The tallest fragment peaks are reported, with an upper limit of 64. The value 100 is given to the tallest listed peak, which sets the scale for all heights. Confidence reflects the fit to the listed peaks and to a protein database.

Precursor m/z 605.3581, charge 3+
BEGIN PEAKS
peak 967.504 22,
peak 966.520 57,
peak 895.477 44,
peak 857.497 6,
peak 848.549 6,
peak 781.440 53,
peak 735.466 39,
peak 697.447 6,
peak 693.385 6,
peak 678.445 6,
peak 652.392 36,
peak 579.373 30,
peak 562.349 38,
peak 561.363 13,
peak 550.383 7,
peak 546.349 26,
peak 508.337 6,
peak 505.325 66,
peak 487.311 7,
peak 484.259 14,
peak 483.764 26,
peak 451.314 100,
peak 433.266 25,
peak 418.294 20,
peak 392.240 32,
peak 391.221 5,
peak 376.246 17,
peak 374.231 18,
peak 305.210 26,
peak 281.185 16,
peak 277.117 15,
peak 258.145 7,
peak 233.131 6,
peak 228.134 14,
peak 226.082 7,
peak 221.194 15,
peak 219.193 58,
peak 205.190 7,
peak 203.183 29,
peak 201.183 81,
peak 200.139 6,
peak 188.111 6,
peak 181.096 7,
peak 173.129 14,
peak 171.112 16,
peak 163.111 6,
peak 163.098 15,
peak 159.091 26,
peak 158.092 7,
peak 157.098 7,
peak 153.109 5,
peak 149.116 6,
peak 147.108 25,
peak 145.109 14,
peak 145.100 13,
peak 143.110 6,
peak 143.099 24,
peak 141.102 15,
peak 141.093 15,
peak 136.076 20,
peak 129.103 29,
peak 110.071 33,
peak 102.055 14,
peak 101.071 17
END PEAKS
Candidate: [+304.2054]-SIFENAIGVQK[+304.2054]
Assignment confidence: 0.99
Alternative assignments: none
Formula: C68[13C]14H136N20[15N]2O23
Precursor mass error: -1.9 ppm
Matched intensity: 43%
Backbone bonds with an ion: 10 of 10
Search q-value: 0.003
From protein: Pyruvate:ferredoxin (Flavodoxin) oxidoreductase (PCOR1329_LOCUS4591, A0ABN9PS01)
Protein positions: 418-428
Termini: one end was not made by the enzyme
Order taken from the database: none
Annotation:
BEGIN PEAKS
peak 967.504 22 ?,
peak 966.520 57 b6,
peak 895.477 44 b5,
peak 857.497 6 ?,
peak 848.549 6 y5,
peak 781.440 53 b4,
peak 735.466 39 y4,
peak 697.447 6 ?,
peak 693.385 6 ?,
peak 678.445 6 y3,
peak 652.392 36 b3,
peak 579.373 30 y2,
peak 562.349 38 y2-17,
peak 561.363 13 y2-18,
peak 550.383 7 ?,
peak 546.349 26 ?,
peak 508.337 6 ?,
peak 505.325 66 b2,
peak 487.311 7 b2-18,
peak 484.259 14 ?,
peak 483.764 26 ?,
peak 451.314 100 y1,
peak 433.266 25 ?,
peak 418.294 20 ?,
peak 392.240 32 b1,
peak 391.221 5 ?,
peak 376.246 17 ?,
peak 374.231 18 ?,
peak 305.210 26 intact tag,
peak 281.185 16 ?,
peak 277.117 15 ?,
peak 258.145 7 ?,
peak 233.131 6 ?,
peak 228.134 14 ?,
peak 226.082 7 ?,
peak 221.194 15 ?,
peak 219.193 58 ?,
peak 205.190 7 ?,
peak 203.183 29 ?,
peak 201.183 81 ?,
peak 200.139 6 ?,
peak 188.111 6 ?,
peak 181.096 7 ?,
peak 173.129 14 ?,
peak 171.112 16 ?,
peak 163.111 6 ?,
peak 163.098 15 ?,
peak 159.091 26 ?,
peak 158.092 7 ?,
peak 157.098 7 ?,
peak 153.109 5 ?,
peak 149.116 6 ?,
peak 147.108 25 ?,
peak 145.109 14 ?,
peak 145.100 13 ?,
peak 143.110 6 ?,
peak 143.099 24 ?,
peak 141.102 15 ?,
peak 141.093 15 ?,
peak 136.076 20 ?,
peak 129.103 29 ?,
peak 110.071 33 ?,
peak 102.055 14 imm E,
peak 101.071 17 imm Q
END PEAKS

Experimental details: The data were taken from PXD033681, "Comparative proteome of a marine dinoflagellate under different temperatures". The biological source of the sample is Prorocentrum donghaiense. Sample details: material: cells; medium: K medium in filtered seawater (30 psu); itraq mix: 19, 22, 25 and 28 °C, two biological replicates each. The digestion used trypsin. Instrument and fragmentation method: Q Exactive, HCD.